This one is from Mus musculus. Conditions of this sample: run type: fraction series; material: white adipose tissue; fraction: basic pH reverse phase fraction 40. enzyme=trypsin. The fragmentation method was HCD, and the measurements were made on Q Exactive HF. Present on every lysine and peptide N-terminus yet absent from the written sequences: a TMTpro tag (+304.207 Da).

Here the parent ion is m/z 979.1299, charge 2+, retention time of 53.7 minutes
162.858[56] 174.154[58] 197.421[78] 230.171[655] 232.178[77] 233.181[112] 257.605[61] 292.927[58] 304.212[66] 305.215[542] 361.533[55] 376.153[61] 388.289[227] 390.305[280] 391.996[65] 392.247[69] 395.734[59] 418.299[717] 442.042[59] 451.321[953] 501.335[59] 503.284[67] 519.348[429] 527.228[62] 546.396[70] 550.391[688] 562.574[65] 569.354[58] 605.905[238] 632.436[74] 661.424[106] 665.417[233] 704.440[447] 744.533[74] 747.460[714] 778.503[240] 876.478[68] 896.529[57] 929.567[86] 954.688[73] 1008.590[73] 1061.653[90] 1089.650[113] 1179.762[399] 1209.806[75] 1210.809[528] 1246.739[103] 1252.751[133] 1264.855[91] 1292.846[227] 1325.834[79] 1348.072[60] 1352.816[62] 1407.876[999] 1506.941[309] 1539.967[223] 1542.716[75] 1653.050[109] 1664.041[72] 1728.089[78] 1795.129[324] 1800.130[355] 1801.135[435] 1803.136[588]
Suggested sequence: LTLDKLDVK
Estimated confidence: 0.99
Modified residues: only the fixed ones
Elemental formula: C71[13C]21H160N14[15N]6O24
Calculated mass: 1956.2441 Da
Error: +0.6 ppm
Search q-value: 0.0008
Protein match: Phosphoglycerate kinase 1 (Pgk1, P09411)
Protein positions: 7-15
Organism: Mus musculus
Measured neutral mass: 1956.245 Da
Order not shown by the fragments: none
Assigned peaks: y1 = 451.321; y2 = 550.391; y3 = 665.417; y4 = 778.503; y5 = 1210.809; y5++ = 605.905; y6 = 1325.834; y8 = 1539.967; b1 = 418.299; b2 = 519.348; b3 = 632.436; b4 = 747.460; b5 = 1179.762; b6 = 1292.846; b7 = 1407.876; b7++ = 704.440; b8 = 1506.941; b2-H2O = 501.335; a1 = 390.305; a6 = 1264.855; internal KL = 546.396; internal LDK = 661.424; cleaved tag = 305.215